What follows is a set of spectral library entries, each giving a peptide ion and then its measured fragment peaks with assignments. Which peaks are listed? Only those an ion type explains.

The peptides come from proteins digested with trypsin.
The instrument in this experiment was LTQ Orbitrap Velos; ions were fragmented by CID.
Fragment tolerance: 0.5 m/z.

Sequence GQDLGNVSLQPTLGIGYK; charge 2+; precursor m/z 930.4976
[367.2, 8] (y3);[537.3, 12] (y5);[538.4, 4] (y5 isotope);[568.2, 10] (b6-NH3);[650.3, 9] (y6)
[651.4, 4] (y6 isotope);[666.2, 4] (b7-H2O);[667.3, 30] (b7-NH3);[668.3, 8] (b7-NH3 isotope);[684.3, 12] (b7)
[685.3, 4] (b7 isotope);[754.3, 5] (b8-NH3);[780.5, 5] (y15^2+);[848.4, 100] (y8);[849.4, 50] (y8 isotope)
[867.3, 15] (b9-NH3);[868.4, 5] (b9-NH3 isotope);[884.5, 11] (b9);[885.4, 4] (b9 isotope);[958.5, 3] (y9-H2O)
[959.5, 16] (y9-NH3);[960.4, 9] (y9-NH3 isotope);[976.5, 31] (y9);[977.6, 18] (y9 isotope);[994.5, 11] (b10-H2O)
[995.4, 17] (b10-NH3);[996.5, 7] (b10-NH3 isotope);[1012.4, 28] (b10);[1013.4, 12] (b10 isotope);[1089.6, 19] (y10)
[1090.5, 10] (y10 isotope);[1158.5, 3] (y11-H2O);[1176.6, 85] (y11);[1177.6, 49] (y11 isotope);[1275.7, 13] (y12)
[1276.6, 8] (y12 isotope);[1323.6, 5] (b13);[1324.6, 4] (b13 isotope);[1389.7, 8] (y13);[1390.8, 5] (y13 isotope)
[1446.7, 11] (y14);[1447.7, 9] (y14 isotope);[1476.7, 3] (b15-NH3);[1493.7, 8] (b15);[1494.7, 6] (b15 isotope)
Estimated confidence: 0.99

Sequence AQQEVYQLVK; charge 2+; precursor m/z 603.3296
[200.1, 13] (b2);[487.4, 35] (y4);[556.3, 24] (b5);[650.4, 51] (y5);[701.4, 26] (b6-H2O)
[749.5, 29] (y6);[878.6, 63] (y7);[879.6, 19] (y7 isotope);[960.5, 16] (b8);[1006.6, 100] (y8)
[1007.6, 31] (y8 isotope);[1059.6, 37] (b9);[1060.6, 14] (b9 isotope)
Estimated confidence: 0.99